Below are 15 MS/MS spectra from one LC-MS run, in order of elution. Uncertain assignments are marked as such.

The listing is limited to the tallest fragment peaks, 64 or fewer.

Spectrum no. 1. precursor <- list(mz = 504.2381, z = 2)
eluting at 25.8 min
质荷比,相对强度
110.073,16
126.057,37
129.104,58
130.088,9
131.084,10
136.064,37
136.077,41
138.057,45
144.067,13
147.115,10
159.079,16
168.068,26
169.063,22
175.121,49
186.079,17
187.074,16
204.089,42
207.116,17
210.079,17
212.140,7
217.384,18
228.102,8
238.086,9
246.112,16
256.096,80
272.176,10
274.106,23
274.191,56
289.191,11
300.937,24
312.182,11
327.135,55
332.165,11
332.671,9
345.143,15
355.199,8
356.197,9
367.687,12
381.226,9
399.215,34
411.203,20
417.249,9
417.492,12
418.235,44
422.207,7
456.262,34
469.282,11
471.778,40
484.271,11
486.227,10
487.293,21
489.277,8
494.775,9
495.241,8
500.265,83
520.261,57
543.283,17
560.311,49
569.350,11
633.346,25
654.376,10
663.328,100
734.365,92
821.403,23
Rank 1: [Formyl]-SASAYTSHR
Probability: 0.75
Could also be: S[Formyl]ASAYTSHR (0.10)
Localization is not certain.
Identified fragments (first sequence): y1 at 175.121; y2 at 312.182; y3 at 399.215; y4 at 500.265; y5 at 663.328; y5^2 at 332.165; y6 at 734.365; y6^2 at 367.687; y7 at 821.403; y7^2 at 411.203; b2 at 187.074; b3 at 274.106; b4 at 345.143; b2-H2O at 169.063; b3-H2O at 256.096; b4-H2O at 327.135; a2 at 159.079; a3 at 246.112; Imm-H at 110.073; Imm-Y at 136.077

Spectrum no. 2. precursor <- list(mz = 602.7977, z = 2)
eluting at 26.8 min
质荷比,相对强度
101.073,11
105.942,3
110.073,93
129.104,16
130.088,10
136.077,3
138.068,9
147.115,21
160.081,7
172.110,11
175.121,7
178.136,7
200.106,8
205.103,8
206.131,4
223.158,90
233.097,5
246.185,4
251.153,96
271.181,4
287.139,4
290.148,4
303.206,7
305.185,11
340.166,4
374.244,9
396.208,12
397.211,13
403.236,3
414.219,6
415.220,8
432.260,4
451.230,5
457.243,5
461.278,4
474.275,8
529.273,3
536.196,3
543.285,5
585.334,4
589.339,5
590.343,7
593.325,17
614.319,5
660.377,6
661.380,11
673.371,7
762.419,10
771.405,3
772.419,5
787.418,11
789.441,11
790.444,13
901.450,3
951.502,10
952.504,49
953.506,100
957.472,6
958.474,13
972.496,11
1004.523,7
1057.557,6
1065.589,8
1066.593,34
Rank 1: MTGQNAQAIDR
Probability: 0.90
Calculated monoisotopic mass: 1203.5666 Da
Bond coverage: 7 of 10
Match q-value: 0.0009
Residues whose order the peaks leave open: M1-T2, G3-Q4, A6-Q7
Identified fragments: y1 at 175.121; y2 at 290.148; y3 at 403.236; y4 at 474.275; y6 at 673.371; y7 at 787.418; y9 at 972.496; b2 at 233.097; y4-NH3 at 457.243; a2 at 205.103; Imm-Q at 101.073

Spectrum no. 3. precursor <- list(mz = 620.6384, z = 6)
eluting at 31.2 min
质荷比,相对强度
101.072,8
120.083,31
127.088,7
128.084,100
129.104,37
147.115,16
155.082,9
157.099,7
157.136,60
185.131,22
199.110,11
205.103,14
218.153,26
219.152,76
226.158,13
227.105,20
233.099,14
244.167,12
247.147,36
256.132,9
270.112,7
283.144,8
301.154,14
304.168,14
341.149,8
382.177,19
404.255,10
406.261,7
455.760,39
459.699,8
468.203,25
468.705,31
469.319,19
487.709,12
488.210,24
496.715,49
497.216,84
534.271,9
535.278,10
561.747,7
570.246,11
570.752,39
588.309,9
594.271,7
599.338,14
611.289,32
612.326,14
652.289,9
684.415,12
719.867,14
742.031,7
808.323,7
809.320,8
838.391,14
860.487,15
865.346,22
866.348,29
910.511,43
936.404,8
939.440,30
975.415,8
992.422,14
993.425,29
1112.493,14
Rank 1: ALTMAPHDDGEKEVTSDKQPEPENSTPESQPKPK at M+1
Probability: 0.45
Could also be: ALTMAPHDDGEKEVTSDKQ[Deamidated]PEPENSTPESQPKPK (0.10); another sequence or form (0.45)
Either deamidation, or the instrument picked a heavier isotope.
Identified fragments (first sequence): y1 at 147.115; y2 at 244.167; y4 at 469.319; y6 at 684.415; y8 at 910.511; y8^2 at 455.760; y13^2 at 719.867; y20^3 at 742.031; b2 at 185.131; y1-H2O at 129.104; y2-H2O at 226.158; a2 at 157.136; Imm-Q at 101.072

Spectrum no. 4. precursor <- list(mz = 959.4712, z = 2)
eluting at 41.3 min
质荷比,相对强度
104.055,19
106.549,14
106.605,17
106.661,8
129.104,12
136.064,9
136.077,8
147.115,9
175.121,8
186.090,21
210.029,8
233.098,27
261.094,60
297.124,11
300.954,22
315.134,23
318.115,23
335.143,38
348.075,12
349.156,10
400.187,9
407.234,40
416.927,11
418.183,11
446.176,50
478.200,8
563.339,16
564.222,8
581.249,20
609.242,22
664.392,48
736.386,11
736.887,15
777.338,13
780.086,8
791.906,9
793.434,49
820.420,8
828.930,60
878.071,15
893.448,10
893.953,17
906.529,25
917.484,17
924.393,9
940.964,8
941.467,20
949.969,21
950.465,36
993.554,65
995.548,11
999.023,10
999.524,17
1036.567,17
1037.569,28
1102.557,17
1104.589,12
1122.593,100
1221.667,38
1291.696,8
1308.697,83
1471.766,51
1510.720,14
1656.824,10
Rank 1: MEGQYSVESIETRPYK at M+1
Probability: 0.99
Calculated monoisotopic mass: 1915.8986 Da
Bond coverage: 13 of 15
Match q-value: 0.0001
Residues whose order the peaks leave open: S9-I10, P14-Y15
Identified fragments: y1 at 147.115; y3 at 407.234; y4 at 563.339; y5 at 664.392; y6 at 793.434; y8 at 993.554; y9 at 1122.593; y10 at 1221.667; y11 at 1308.697; y12 at 1471.766; y12^2 at 736.386; y14^2 at 828.930; y15^2 at 893.448; b2 at 261.094; b3 at 318.115; b4 at 446.176; b5 at 609.242; b8 at 924.393; b13 at 1510.720; y1-H2O at 129.104; y9-H2O at 1104.589; y13-NH3^2 at 791.906; y14-NH3^2 at 820.420; b7-H2O at 777.338; a2 at 233.098; a4 at 418.183; a5 at 581.249; precursor-H2O^2 at 949.969; precursor-NH3^2 at 950.465; internal-GQ at 186.090; internal-EGQ-H2O at 297.124; internal-EGQ at 315.134; internal-GQY at 349.156; internal-EGQY at 478.200; Imm-M at 104.055; Imm-Y at 136.077; y12^2 M+1 at 736.887; y15^2 M+1 at 893.953

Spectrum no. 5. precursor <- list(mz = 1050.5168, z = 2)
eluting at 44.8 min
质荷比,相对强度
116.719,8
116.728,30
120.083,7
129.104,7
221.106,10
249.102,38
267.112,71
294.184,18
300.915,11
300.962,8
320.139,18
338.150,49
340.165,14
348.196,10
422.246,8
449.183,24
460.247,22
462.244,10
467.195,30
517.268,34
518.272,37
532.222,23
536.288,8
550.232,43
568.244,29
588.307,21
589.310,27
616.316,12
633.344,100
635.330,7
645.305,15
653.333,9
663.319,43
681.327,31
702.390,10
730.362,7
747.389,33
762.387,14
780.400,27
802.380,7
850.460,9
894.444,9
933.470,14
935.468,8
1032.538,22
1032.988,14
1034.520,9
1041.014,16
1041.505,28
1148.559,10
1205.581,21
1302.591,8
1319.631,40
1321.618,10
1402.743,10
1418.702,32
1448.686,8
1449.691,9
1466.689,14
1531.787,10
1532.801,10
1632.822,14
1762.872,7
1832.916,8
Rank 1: EHAETIVNGNTWNPNQFK at M+1
Probability: 0.99
Calculated monoisotopic mass: 2097.9868 Da
Bond coverage: 15 of 17
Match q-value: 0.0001
Residues whose order the peaks leave open: E1-H2, F17-K18
Identified fragments: y2 at 294.184; y3 at 422.246; y4 at 536.288; y5 at 633.344; y6 at 747.389; y7 at 933.470; y8 at 1034.520; y9 at 1148.559; y10 at 1205.581; y11 at 1319.631; y12 at 1418.702; y13 at 1531.787; y14 at 1632.822; y16 at 1832.916; b2 at 267.112; b3 at 338.150; b4 at 467.195; b5 at 568.244; b6 at 681.327; b7 at 780.400; b8 at 894.444; b13 at 1466.689; y1-H2O at 129.104; y5-NH3 at 616.316; y6-NH3 at 730.362; b2-H2O at 249.102; b3-H2O at 320.139; b4-H2O at 449.183; b5-H2O at 550.232; b6-H2O at 663.319; b7-H2O at 762.387; b13-H2O at 1448.686; a6 at 653.333; precursor-H2O^2 at 1041.014; precursor-NH3^2 at 1041.505; internal-PNQ at 340.165; Imm-F at 120.083; b13-H2O M+1 at 1449.691; y13 M+1 at 1532.801

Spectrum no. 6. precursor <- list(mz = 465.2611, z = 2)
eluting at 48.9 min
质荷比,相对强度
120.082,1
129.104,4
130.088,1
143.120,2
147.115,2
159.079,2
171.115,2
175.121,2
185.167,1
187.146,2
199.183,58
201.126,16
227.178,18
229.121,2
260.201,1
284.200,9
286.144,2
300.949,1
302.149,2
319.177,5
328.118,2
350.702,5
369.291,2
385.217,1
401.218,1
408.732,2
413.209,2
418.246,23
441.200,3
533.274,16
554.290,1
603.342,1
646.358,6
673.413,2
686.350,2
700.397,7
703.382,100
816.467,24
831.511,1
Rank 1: DIPDDILK at M+1
Probability: 0.80
Could also be: another sequence or form (0.20)
Identified fragments: y1 at 147.115; y2 at 260.201; y5 at 603.342; y6 at 700.397; y6^2 at 350.702; b2 at 229.121; b4 at 441.200; y1-H2O at 129.104; y1-NH3 at 130.088; a2 at 201.126; a4 at 413.209

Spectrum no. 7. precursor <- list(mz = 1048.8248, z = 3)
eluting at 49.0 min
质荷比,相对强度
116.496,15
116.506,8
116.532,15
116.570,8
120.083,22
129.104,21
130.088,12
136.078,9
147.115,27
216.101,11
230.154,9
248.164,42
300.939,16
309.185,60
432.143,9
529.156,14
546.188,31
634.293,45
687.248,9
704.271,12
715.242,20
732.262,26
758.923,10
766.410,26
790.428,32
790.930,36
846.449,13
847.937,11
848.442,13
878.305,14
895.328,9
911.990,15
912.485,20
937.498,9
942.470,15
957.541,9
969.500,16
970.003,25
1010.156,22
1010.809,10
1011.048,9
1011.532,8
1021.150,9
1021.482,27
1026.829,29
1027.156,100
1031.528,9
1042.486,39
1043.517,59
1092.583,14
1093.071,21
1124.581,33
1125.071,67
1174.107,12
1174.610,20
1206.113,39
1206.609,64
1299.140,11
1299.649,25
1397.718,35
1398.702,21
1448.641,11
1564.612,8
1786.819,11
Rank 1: DSDNNWYYFDKDGYM[Oxidation]VRPVQGASGLTK at M+2
Probability: 0.90
Calculated monoisotopic mass: 3141.4138 Da
Bond coverage: 11 of 26
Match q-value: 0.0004
Residues whose order the peaks leave open: D1-N4, Y8-F9, G13-R17, P18-L25
Identified fragments: y1 at 147.115; y2 at 248.164; y10 at 957.541; y15^2 at 790.428; y16^2 at 847.937; y17^2 at 911.990; y18^2 at 969.500; y20^2 at 1124.581; y21^2 at 1206.113; y22^2 at 1299.140; b4 at 432.143; b5 at 546.188; b6 at 732.262; b7 at 895.328; y1-H2O at 129.104; y1-NH3 at 130.088; y2-H2O at 230.154; y18-CH4SO^2 at 937.498; y21-CH4SO^2 at 1174.107; b5-NH3 at 529.156; b6-NH3 at 715.242; b7-NH3 at 878.305; a6 at 704.271; precursor-CH4SO^3 at 1026.829; precursor-NH3^3 at 1042.486; internal-GAS at 216.101; Imm-F at 120.083; Imm-Y at 136.078; y15^2 M+1 at 790.930; y16^2 M+1 at 848.442; y17^2 M+1 at 912.485; y18^2 M+1 at 970.003; precursor-CH4SO^3 M+1 at 1027.156; y21-CH4SO^2 M+1 at 1174.610; y21^2 M+1 at 1206.609; y22^2 M+1 at 1299.649

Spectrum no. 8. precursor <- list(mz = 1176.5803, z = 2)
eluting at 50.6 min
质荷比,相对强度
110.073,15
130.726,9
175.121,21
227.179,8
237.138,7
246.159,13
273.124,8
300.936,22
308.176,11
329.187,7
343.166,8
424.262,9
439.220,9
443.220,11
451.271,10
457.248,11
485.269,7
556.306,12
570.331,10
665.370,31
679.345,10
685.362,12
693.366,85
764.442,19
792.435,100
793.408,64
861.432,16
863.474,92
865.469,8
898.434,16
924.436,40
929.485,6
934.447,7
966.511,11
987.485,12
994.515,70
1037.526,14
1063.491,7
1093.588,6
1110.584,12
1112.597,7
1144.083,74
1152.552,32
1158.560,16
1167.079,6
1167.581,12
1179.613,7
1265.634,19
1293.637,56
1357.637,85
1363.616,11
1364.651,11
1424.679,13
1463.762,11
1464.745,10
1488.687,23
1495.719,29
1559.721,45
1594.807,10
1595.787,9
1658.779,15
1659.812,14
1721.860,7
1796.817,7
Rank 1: ILEEAHVAMPSGEGFGM[Oxidation]AGYLR at M+1
Probability: 0.90
Calculated monoisotopic mass: 2350.1086 Da
Bond coverage: 10 of 21
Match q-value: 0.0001
Residues whose order the peaks leave open: P10-E13, G14-G19, Y20-L21
Identified fragments: y1 at 175.121; y3 at 451.271; y9 at 987.485; y13 at 1357.637; y14 at 1488.687; y15 at 1559.721; y16 at 1658.779; y17^2 at 898.434; b2 at 227.179; b4 at 485.269; b5 at 556.306; b6 at 693.366; b7 at 792.435; b8 at 863.474; b9 at 994.515; y13-CH4SO at 1293.637; y14-CH4SO at 1424.679; y15-CH4SO at 1495.719; a6 at 665.370; a7 at 764.442; precursor-CH4SO^2 at 1144.083; precursor-H2O^2 at 1167.079; internal-HV at 237.138; internal-AHV at 308.176; internal-HVAM at 439.220; internal-LEEA at 443.220; Imm-H at 110.073; precursor-H2O^2 M+1 at 1167.581

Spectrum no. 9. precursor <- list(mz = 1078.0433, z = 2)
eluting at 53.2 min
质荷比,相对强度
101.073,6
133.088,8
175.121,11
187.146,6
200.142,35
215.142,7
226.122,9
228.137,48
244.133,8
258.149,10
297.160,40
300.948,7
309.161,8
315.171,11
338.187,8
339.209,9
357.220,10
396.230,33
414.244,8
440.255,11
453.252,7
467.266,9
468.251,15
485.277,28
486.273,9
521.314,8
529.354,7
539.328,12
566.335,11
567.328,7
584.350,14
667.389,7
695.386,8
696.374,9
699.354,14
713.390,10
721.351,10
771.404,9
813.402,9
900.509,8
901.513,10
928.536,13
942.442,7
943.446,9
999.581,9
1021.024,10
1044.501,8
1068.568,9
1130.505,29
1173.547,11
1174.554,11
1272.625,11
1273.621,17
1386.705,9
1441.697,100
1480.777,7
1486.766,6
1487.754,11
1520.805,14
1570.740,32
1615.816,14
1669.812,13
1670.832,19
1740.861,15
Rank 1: NIAVAVEP[Oxidation]TIGMENPTYYR at M+1
Probability: 0.45
Could also be: NIAVAVEPTIGM[Oxidation]ENPTYYR at M+1 (0.25); another sequence or form (0.30)
Localization is not certain.
Identified fragments (first sequence): y1 at 175.121; y2 at 338.187; y5 at 699.354; y6 at 813.402; y7 at 942.442; y9 at 1130.505; b2 at 228.137; a2 at 200.142; y7 M+1 at 943.446

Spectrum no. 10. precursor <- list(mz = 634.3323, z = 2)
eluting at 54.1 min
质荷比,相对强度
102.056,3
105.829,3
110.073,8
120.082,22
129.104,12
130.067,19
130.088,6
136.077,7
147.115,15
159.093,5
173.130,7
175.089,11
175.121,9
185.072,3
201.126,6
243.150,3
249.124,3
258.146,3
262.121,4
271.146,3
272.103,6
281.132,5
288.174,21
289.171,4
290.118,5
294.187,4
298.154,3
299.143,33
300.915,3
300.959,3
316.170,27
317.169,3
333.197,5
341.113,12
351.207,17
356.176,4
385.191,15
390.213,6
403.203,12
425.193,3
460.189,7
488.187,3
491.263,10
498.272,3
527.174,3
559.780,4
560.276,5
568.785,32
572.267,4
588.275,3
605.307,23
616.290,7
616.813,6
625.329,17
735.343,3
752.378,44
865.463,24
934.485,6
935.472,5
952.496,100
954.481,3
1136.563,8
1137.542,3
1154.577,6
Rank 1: LW[Oxidation]SLFNTTNR
Probability: 0.90
Calculated monoisotopic mass: 1266.6357 Da
Bond coverage: 8 of 9
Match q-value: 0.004
Residues whose order the peaks leave open: T8-N9
Identified fragments: y1 at 175.121; y3 at 390.213; y4 at 491.263; y5 at 605.307; y6 at 752.378; y7 at 865.463; y8 at 952.496; y9 at 1154.577; b2 at 316.170; b3 at 403.203; y5-NH3 at 588.275; y8-H2O at 934.485; y8-NH3 at 935.472; y9-H2O at 1136.563; y9-NH3 at 1137.542; y9-H2O^2 at 568.785; b3-H2O at 385.191; b4-H2O at 498.272; a2 at 288.174; precursor-H2O^2 at 625.329; internal-SL-CO at 173.130; internal-SL at 201.126; internal-FN at 262.121; internal-W[Oxidation]S at 290.118; Imm-F at 120.082; Imm-W at 159.093

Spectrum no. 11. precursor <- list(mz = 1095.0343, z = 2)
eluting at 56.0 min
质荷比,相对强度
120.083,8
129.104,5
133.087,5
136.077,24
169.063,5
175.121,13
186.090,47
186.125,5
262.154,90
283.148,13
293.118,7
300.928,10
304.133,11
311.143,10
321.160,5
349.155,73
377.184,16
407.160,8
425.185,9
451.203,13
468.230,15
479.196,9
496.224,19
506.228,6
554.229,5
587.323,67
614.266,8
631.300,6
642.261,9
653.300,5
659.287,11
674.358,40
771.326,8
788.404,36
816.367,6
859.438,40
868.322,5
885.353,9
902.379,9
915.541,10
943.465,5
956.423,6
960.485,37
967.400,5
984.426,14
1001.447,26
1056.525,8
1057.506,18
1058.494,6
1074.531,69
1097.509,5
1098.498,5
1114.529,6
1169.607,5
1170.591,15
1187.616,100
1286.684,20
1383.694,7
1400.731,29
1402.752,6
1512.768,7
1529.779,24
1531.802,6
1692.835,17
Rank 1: ANYFYENVLNTANSPLDSR at M+1
Probability: 0.99
Calculated monoisotopic mass: 2187.0233 Da
Bond coverage: 16 of 18
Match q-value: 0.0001
Residues whose order the peaks leave open: A1-N2, P15-L16
Identified fragments: y1 at 175.121; y2 at 262.154; y3 at 377.184; y5 at 587.323; y6 at 674.358; y7 at 788.404; y8 at 859.438; y9 at 960.485; y10 at 1074.531; y11 at 1187.616; y12 at 1286.684; y13 at 1400.731; y14 at 1529.779; y15 at 1692.835; b2 at 186.090; b3 at 349.155; b4 at 496.224; b5 at 659.287; b7 at 902.379; b8 at 1001.447; b9 at 1114.529; y9-NH3 at 943.465; y10-H2O at 1056.525; y10-NH3 at 1057.506; y11-H2O at 1169.607; y11-NH3 at 1170.591; y13-NH3 at 1383.694; b2-NH3 at 169.063; b4-NH3 at 479.196; b5-NH3 at 642.261; b7-NH3 at 885.353; b8-NH3 at 984.426; b9-NH3 at 1097.509; a3 at 321.160; a4 at 468.230; internal-YF-CO at 283.148; internal-YE at 293.118; internal-YF at 311.143; internal-YEN at 407.160; internal-NYF at 425.185; internal-YENV at 506.228; internal-FYEN at 554.229; Imm-F at 120.083; Imm-Y at 136.077

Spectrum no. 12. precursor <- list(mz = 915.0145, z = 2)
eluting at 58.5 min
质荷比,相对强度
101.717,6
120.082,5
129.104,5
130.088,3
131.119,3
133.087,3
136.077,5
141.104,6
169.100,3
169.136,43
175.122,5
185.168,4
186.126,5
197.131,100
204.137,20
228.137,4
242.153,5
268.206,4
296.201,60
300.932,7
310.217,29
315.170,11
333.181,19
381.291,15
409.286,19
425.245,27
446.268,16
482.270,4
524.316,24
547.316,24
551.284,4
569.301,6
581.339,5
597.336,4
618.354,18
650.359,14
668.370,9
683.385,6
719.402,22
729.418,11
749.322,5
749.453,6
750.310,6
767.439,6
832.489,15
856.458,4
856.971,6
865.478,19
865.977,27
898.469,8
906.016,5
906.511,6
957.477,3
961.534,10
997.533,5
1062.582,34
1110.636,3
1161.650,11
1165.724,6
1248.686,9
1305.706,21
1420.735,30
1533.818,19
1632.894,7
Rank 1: VPVIDGSVTELTATLEK[Carbamidomethyl]
Probability: 0.50
Could also be: VPVIDGSVTELTATLE[Carbamidomethyl]K (0.25); another sequence or form (0.25)
Localization is not certain.
Identified fragments (first sequence): y1 at 204.137; y2 at 333.181; y3 at 446.268; y4 at 547.316; y5 at 618.354; y6 at 719.402; y7 at 832.489; y8 at 961.534; y9 at 1062.582; y10 at 1161.650; y11 at 1248.686; y12 at 1305.706; y13 at 1420.735; y14 at 1533.818; y15 at 1632.894; y16^2 at 865.478; b2 at 197.131; b3 at 296.201; b4 at 409.286; b5 at 524.316; b6 at 581.339; b7 at 668.370; b8 at 767.439; b10 at 997.533; y1-H2O at 186.126; y2-H2O at 315.170; y16-NH3^2 at 856.971; b7-H2O at 650.359; a2 at 169.136; a3 at 268.206; a4 at 381.291; internal-PVI at 310.217; internal-PVID at 425.245; internal-PVIDG at 482.270; internal-PVIDGS at 569.301; y16^2 M+1 at 865.977

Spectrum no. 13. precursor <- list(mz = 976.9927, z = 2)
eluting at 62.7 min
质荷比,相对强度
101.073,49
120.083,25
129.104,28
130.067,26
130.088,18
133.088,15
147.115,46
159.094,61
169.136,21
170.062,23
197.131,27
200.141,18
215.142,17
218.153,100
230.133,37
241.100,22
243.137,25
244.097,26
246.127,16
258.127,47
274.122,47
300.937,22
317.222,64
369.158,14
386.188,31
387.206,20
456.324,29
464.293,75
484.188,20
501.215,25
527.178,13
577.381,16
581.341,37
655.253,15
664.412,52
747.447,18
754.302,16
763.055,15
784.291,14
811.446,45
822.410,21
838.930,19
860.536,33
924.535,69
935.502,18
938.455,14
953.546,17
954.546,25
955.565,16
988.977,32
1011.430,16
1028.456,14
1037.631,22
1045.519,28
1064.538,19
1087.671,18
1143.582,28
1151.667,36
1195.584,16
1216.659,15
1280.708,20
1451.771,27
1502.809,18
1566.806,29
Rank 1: WAQDGNENILM[Oxidation]SLFVAK at M+1
Probability: 0.99
Calculated monoisotopic mass: 1950.9509 Da
Bond coverage: 13 of 16
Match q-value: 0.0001
Residues whose order the peaks leave open: W1-A2, G5-N6, N8-I9
Identified fragments: y1 at 147.115; y2 at 218.153; y3 at 317.222; y4 at 464.293; y5 at 577.381; y6 at 664.412; y7 at 811.446; y8 at 924.535; y10 at 1151.667; y11 at 1280.708; y13 at 1451.771; y14 at 1566.806; b2 at 258.127; b3 at 386.188; b4 at 501.215; b9 at 1028.456; y1-H2O at 129.104; y1-NH3 at 130.088; y2-H2O at 200.141; y7-CH4SO at 747.447; y8-CH4SO at 860.536; y10-CH4SO at 1087.671; y14-CH4SO at 1502.809; y15-H2O^2 at 838.930; b3-NH3 at 369.158; b4-NH3 at 484.188; b6-NH3 at 655.253; b9-NH3 at 1011.430; a2 at 230.133; internal-QD at 244.097; Imm-Q at 101.073; Imm-F at 120.083; Imm-W at 159.094

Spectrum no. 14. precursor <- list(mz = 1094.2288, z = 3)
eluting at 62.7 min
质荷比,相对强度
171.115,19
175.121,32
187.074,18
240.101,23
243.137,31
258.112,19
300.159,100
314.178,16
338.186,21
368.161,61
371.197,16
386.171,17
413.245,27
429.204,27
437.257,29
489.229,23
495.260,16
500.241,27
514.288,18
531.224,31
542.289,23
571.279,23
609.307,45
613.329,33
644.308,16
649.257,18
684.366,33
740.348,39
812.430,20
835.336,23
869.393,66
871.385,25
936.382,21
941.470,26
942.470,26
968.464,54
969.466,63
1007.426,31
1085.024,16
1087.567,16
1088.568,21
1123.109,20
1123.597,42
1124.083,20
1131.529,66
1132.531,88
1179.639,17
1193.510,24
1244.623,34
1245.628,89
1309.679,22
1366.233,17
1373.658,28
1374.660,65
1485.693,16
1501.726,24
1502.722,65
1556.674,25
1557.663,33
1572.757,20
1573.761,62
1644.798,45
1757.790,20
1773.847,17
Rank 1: EQQYLQMLAANQVEGIITSSHN[Deamidated]LDIATYK at M+1
Probability: 0.25
Could also be: EQQYLQMLAAN[Deamidated]QVEGIITSSHNLDIATYK at M+1 (0.20); EQQYLQMLAANQ[Deamidated]VEGIITSSHNLDIATYK at M+1 (0.05); another sequence or form (0.50)
Identified fragments (first sequence): y23^2 at 1245.628; y24^2 at 1309.679; b2 at 258.112; b3 at 386.171; b2-H2O at 240.101; b3-H2O at 368.161; b4-H2O at 531.224; b5-H2O at 644.308

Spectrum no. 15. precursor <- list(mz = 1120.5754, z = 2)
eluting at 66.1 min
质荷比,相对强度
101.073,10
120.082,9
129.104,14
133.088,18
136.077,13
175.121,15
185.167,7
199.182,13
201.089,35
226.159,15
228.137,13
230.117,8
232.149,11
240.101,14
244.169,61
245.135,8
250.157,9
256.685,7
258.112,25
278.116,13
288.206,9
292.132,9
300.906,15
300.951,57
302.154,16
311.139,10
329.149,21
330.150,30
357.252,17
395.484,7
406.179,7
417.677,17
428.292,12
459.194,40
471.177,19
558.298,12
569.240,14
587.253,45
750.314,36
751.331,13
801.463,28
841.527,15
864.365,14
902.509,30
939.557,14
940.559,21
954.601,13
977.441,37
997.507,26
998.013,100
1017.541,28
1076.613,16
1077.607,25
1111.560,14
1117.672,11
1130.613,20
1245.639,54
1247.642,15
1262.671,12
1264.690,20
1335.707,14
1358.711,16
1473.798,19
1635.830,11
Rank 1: QFAEQYNIDLDTPFEALPK at M+1
Probability: 0.85
Could also be: another sequence or form (0.15)
Calculated monoisotopic mass: 2238.0845 Da
Bond coverage: 10 of 18
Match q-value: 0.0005
Residues whose order the peaks leave open: Q1-Q5, Y6-N7, P13-E15, P18-K19
Identified fragments: y2 at 244.169; y3 at 357.252; y4 at 428.292; y7 at 801.463; y8 at 902.509; y9 at 1017.541; y10 at 1130.613; y11 at 1245.639; y12 at 1358.711; y14 at 1635.830; y1-H2O at 129.104; y2-H2O at 226.159; b3-NH3 at 330.150; b4-NH3 at 459.194; b5-NH3 at 587.253; b6-NH3 at 750.314; b7-NH3 at 864.365; b8-NH3 at 977.441; a1 at 101.073; precursor-NH3^2 at 1111.560; internal-AEQ-H2O at 311.139; internal-AEQ at 329.149; internal-QYN at 406.179; internal-PFEAL at 558.298; Imm-F at 120.082; Imm-Y at 136.077

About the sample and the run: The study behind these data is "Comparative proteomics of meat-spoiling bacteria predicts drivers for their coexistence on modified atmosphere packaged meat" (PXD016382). Recorded for this sample: material: bacterial cells; medium: meat simulation medium; time: exponential growth phase. Proteins were cut into peptides with trypsin. The mass spectrometer used was Q Exactive HF-X, with HCD as the fragmentation method.